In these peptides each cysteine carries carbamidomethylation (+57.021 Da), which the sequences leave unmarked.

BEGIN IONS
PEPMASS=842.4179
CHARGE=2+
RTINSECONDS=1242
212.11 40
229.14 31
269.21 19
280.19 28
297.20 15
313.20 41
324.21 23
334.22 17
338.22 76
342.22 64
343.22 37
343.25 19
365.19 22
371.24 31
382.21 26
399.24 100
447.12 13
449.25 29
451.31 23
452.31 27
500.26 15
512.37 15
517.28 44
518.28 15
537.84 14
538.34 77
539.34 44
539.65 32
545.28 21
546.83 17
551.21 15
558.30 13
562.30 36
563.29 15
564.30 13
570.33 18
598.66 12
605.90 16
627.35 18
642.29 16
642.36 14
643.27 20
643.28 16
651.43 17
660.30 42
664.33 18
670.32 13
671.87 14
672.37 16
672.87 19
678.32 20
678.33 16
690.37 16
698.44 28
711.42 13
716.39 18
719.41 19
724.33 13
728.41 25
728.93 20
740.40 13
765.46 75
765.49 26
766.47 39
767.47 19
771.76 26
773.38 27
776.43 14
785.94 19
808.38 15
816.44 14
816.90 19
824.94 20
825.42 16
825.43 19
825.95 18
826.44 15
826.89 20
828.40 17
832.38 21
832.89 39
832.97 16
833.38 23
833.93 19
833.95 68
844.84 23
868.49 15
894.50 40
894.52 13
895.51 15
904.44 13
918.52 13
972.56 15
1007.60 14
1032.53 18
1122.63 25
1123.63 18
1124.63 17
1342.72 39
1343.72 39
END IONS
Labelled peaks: {"b2-NH3": 212.11, "b2": 229.14, "b3-H2O": 324.21, "y2": 338.22, "b3": 342.22, "a4": 371.24, "b4-NH3": 382.21, "b4": 399.24, "y3": 451.31, "y4": 538.34, "b5-NH3": 545.28, "b5": 562.30, "b5 isotope": 563.29, "y5": 651.43, "b6-NH3": 660.30, "y11 2+": 671.87, "y12 2+": 728.41, "y6": 765.46, "b7-NH3": 773.38, "precursor-H2O 2+": 833.38, "y7": 894.50, "y8": 1007.60, "y9": 1122.63, "y9 isotope": 1123.63, "y11": 1342.72, "y11 isotope": 1343.72}
Putative peptide: NNIGYDLENLSLYR
Conf.: 99%
Could also be: none found
Modified residues: none | Precursor error: -3.1 ppm | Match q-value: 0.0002 | From protein: Zinc-regulated transporter 3 (ZRT3, P34240) | Location: 252-265 | Protein's organism: Saccharomyces cerevisiae | Precursor neutral mass: 1682.821 Da | Termini: one end was not made by the enzyme

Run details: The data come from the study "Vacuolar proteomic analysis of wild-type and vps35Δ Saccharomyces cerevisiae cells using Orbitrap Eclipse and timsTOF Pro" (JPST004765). Sample: Saccharomyces cerevisiae. Sample details: strain: BY4741; material: isolated vacuoles; genotype: wild type; time: stationary phase. The protein sample was treated with trypsin for digestion. Fragments were measured at unit resolution, so match them within 0.5 m/z.